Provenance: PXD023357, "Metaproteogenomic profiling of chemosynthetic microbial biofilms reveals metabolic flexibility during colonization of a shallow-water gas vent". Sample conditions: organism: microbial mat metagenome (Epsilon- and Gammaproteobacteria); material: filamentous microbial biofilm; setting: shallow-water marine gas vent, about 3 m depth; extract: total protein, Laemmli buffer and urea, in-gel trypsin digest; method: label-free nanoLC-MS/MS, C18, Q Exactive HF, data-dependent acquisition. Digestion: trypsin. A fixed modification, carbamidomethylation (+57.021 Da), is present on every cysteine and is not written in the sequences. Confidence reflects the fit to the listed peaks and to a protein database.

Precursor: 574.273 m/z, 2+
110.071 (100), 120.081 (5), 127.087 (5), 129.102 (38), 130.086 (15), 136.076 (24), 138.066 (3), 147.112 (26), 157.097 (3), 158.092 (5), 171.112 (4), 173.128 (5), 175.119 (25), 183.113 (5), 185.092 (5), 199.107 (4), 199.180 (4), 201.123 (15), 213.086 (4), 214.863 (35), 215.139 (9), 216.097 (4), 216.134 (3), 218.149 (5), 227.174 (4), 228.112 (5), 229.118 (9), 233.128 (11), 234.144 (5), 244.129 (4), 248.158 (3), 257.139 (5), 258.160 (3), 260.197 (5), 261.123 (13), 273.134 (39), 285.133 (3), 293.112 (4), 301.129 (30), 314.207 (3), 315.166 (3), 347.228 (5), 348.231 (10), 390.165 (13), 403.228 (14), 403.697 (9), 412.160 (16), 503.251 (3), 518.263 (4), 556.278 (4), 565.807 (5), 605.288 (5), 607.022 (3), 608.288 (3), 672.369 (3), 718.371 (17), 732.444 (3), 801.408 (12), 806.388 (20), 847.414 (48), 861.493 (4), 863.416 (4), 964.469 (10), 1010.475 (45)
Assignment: HYELSDS(fo)IR
Assignment confidence: 85%
Other candidates: something unlisted [15%]
Mods: formylation on S7
Chemical formula: C49H74N14O18
Monoisotopic mass: 1146.5306 Da
Share of listed intensity explained: 54%
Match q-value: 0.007
Order not fixed by the main ion series: S5-D6, S7-I8
Identified fragments: 175.12: y1, 403.23: y3, 605.29: y5, 718.37: y6, 847.41: y7, 1010.48: y8, 301.13: b2, 158.09: y1-NH3, 412.16: b3-H2O, 273.13: a2, 173.13: internal LS-CO, 183.11: internal LS-H2O, 201.12: internal LS, 229.12: internal S(fo)I, 293.11: internal YE, 110.07: H immonium, 136.08: Y immonium